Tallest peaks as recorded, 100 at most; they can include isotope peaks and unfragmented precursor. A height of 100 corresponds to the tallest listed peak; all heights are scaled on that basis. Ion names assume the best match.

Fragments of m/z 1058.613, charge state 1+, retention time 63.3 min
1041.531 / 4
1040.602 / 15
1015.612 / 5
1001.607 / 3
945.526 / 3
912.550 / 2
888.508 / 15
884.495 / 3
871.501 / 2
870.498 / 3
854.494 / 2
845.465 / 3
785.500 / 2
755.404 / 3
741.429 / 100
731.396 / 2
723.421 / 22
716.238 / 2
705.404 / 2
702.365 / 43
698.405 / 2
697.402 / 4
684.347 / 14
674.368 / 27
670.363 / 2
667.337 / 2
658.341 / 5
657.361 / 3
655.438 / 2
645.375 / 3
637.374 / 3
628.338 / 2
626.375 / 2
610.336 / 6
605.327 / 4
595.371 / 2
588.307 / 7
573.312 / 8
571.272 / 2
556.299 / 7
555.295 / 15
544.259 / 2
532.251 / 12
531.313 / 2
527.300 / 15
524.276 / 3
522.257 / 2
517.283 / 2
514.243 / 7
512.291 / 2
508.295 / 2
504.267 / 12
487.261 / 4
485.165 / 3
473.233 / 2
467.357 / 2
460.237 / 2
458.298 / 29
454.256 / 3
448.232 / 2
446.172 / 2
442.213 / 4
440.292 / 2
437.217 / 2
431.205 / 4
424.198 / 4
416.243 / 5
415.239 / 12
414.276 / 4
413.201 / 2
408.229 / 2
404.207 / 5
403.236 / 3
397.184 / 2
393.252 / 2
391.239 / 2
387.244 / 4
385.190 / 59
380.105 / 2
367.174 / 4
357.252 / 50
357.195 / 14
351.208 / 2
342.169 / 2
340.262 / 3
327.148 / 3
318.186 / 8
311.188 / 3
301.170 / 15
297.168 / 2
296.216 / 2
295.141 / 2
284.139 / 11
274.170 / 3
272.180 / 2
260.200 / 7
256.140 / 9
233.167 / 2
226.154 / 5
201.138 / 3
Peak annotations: 260.200 (y2), 357.252 (y3), 458.298 (y4), 741.429 (y6), 888.508 (y7), 1001.607 (y8), 318.186 (b3), 415.239 (b4), 702.365 (b6), 440.292 (y4-H2O), 626.375 (y5-H2O), 723.421 (y6-H2O), 870.498 (y7-H2O), 684.347 (b6-H2O), 387.244 (a4), 674.368 (a6), 1040.602 (parent-H2O), 226.154 (PK internal), 284.139 (PW internal), 385.190 (PWT internal), 610.336 (PWTPK internal), 416.243 (b4 M+1), 871.501 (y7-H2O M+1)
Leading candidate: GLFPWTPKL, 0.99
Mods: none
Monoisotopic mass: 1057.5961 Da
Intensity explained: 60%
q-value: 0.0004
Species: Homo sapiens
Stretches of unproven order: K8-L9

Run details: Sample source (organism): Homo sapiens. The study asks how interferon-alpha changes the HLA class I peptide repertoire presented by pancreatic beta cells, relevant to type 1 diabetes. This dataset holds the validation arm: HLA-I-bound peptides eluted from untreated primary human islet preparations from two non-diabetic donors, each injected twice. The sample: material: pancreatic islets; clinical group: non-diabetic donor; treatment: none (untreated); extract: HLA class I-bound peptides (W6/32 immunoprecipitation). Peptides analyzed as is, no protease digest. Mass spectrometer used: timsTOF SCP.